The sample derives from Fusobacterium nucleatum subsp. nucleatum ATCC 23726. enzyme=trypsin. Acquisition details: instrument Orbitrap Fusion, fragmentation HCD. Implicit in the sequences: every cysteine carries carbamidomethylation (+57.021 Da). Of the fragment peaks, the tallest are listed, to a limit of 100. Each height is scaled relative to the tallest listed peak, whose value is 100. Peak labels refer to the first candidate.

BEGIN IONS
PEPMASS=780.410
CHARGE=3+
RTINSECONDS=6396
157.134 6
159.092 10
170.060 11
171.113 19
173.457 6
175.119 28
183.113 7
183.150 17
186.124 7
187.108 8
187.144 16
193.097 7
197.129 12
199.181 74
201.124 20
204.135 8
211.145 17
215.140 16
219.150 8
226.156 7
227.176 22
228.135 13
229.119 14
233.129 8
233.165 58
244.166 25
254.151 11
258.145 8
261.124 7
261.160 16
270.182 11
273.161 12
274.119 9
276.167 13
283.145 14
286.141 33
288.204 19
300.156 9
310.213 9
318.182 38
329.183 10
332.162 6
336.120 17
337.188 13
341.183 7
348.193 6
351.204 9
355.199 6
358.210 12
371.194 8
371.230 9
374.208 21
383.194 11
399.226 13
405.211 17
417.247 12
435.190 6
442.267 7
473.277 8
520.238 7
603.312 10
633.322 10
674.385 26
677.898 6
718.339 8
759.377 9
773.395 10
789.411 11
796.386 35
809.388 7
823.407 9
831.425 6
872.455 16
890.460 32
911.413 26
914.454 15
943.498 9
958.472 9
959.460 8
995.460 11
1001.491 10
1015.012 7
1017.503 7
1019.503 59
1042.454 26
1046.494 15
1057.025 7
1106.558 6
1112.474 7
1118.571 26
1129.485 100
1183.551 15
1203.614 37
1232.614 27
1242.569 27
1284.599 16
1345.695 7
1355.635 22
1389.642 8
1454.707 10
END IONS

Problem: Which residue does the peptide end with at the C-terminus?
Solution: The residue is lysine (K).

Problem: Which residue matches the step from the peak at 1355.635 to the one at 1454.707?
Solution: A gap of 99.072 fits valine (V), residue mass 99.068.

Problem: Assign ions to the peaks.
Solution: 244.166 [y_2 +PK], 358.210 [y_3 +N], 773.395 [y_6 +TWQ], 959.460 [y_8 +AD], 1046.494 [y_9 +S], 1183.551 [y_10 +H], 1284.599 [y_11 +T], 1355.635 [y_12 +A], 1454.707 [y_13 +V], 809.388 [y_14(2+) +Y], 914.454 [y_16(2+) +PI], 1057.025 [y_19(2+) +GDL], 227.176 [b_2 +II], 399.226 [b_4 +GD], 226.156 [y_2-H2O], 341.183 [y_3-NH3], 1019.503 [y_18-H2O(2+)], 199.181 [a_2], 371.230 [a_4], 286.141 [internal-IGD], 374.208 [internal-PIY], 383.194 [internal-GDLP], 473.277 [internal-PIYV], 159.092 [immonium W]

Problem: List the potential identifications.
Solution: IIGDLPIYVATHSADTWQNPK - confident, 99%
Looks chimeric with: GVLIATEPGVTVPYALNNLQDR [z=3] - 175.119 [y_1], 270.182 [b_3], 759.377 [y_6], 872.455 [y_7], 943.498 [y_8], 1106.558 [y_9], 1203.614 [y_10]